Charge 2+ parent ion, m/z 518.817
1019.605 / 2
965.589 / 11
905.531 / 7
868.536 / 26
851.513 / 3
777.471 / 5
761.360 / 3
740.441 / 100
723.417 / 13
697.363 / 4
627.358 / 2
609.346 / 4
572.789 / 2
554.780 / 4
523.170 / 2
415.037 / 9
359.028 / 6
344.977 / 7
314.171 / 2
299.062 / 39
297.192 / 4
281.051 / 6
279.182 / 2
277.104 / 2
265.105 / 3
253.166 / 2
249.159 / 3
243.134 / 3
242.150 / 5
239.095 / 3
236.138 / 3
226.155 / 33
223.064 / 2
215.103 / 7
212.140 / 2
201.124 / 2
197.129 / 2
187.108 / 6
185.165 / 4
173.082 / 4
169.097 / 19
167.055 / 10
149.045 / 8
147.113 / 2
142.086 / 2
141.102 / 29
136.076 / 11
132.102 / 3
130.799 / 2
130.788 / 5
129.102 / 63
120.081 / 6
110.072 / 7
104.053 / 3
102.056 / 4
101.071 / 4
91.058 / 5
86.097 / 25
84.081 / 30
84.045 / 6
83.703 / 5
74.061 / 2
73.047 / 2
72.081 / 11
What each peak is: 132.102 (y1), 740.441 (y6), 868.536 (y7), 965.589 (y8), 169.097 (b2), 297.192 (b3), 777.471 (b7), 905.531 (b8), 242.150 (y2-H2O), 243.134 (y2-NH3), 723.417 (y6-NH3), 851.513 (y7-NH3), 279.182 (b3-H2O), 141.102 (a2), 226.155 (int PK), 609.346 (int PRLNQ), 84.045 (imm(Q-NH3)), 84.081 (imm(K-NH3)), 86.097 (imm(L/I)), 101.071 (imm(Q))
Suggested sequence: APKPRLNQL (prob. 0.99)
Calculated monoisotopic mass: 1035.6189 Da
Share of listed intensity explained: 54%
Cleavages seen: 5 of 8
Source protein: Pre-mRNA-splicing factor SYF1 (XAB2, Q9HCS7)
Protein's organism: Homo sapiens
Neutral mass: 1035.619 Da
Order not shown by the fragments: P4-N7

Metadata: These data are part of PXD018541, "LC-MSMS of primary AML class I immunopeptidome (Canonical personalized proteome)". Organism(s): Homo sapiens. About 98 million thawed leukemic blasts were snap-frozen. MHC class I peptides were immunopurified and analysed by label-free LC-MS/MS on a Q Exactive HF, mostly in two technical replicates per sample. Experimental condition: material: leukemic blasts; clinical group: acute myeloid leukemia; extract: MHC class I peptides. Enzyme field: none; sample not digested. Spectrometer: Q Exactive HF.